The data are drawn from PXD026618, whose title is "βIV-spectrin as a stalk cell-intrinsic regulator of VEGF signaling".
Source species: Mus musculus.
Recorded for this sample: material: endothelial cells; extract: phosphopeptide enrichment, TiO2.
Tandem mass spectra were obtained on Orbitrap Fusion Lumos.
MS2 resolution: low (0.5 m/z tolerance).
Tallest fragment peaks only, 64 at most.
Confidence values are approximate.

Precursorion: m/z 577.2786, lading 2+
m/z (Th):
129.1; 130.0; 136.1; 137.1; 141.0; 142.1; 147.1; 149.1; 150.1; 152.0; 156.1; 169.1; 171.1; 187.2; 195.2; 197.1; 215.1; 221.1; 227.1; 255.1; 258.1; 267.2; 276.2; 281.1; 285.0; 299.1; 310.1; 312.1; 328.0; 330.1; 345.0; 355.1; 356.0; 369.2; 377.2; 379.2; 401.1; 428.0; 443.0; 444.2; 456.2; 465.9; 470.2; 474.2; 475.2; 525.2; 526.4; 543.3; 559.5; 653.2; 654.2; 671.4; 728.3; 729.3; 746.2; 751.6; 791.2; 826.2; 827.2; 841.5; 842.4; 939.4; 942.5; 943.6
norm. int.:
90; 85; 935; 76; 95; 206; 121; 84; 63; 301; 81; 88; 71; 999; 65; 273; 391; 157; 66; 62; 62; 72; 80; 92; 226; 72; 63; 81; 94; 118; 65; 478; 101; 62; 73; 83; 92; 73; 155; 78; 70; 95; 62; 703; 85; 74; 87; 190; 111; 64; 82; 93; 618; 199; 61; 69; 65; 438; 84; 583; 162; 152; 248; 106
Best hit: ITIGQS(ph)PTEK
Estimated confidence: 99%
Also possible: none
Modifications: phosphorylation on S6
Chemical formula: C46H81N12O20P
Theoretical neutral mass: 1152.5428 Da
Precursor mass error: -0.1 ppm
Share of listed intensity explained: 55%
Backbone bonds with an ion: 6 of 9
From protein: C-1-tetrahydrofolate synthase, cytoplasmic (Mthfd1, Q922D8)
Protein positions: 544-553
Neutral mass: 1152.543 Da
Stretches of unproven order: I1-T2, G4-S6
Annotation:
m/z 129.1: y1-H2O+
m/z 147.1: y1+
m/z 187.2: a2+
m/z 197.1: b2-H2O+
m/z 215.1: b2+
m/z 258.1: y2-H2O+
m/z 276.2: y2+
m/z 310.1: b3-H2O+
m/z 328.0: b3+
m/z 377.2: y3+
m/z 456.2: y4-H2O+
m/z 470.2: y8++
m/z 474.2: y4+
m/z 475.2: y4+ isotope
m/z 543.3: y5-H3PO4+
m/z 671.4: y6-H3PO4+
m/z 728.3: y7-H3PO4+
m/z 729.3: y7-H3PO4+ isotope
m/z 826.2: y7+
m/z 827.2: y7+ isotope
m/z 841.5: y8-H3PO4+
m/z 842.4: y8-H3PO4+ isotope
m/z 939.4: y8+
m/z 942.5: y9-H3PO4+
m/z 943.6: y9-H3PO4+ isotope